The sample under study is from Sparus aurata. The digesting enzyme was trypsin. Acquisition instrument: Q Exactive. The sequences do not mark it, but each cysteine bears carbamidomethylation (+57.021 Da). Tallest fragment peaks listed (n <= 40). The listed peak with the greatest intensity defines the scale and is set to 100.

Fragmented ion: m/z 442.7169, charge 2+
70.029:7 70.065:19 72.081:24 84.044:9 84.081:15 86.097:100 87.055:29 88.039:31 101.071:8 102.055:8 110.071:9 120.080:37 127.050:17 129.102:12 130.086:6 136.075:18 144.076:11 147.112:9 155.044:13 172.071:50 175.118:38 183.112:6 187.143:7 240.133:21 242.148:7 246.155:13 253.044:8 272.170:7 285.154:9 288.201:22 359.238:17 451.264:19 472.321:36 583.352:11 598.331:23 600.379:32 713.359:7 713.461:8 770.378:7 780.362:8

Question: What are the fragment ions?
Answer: 175.12 (y1 +R), 288.20 (y2 +L), 451.26 (y3 +Y), 598.33 (y4 +F), 713.36 (y5 +D), 770.38 (y6 +G), 172.07 (b2 +NG), 155.04 (b2-NH3), 87.06 (a1), 144.08 (a2), 86.10 (immonium L/I), 88.04 (immonium D), 120.08 (immonium F), 136.08 (immonium Y)

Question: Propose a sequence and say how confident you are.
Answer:
  NGDFYLR [0.98]

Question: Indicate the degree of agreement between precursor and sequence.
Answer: The m/z should be 442.7167 in theory, so the error is +0.5 ppm.

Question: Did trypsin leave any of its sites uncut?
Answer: The peptide contains none.

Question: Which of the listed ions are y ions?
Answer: y1, y2, y3, y4, y5 and y6.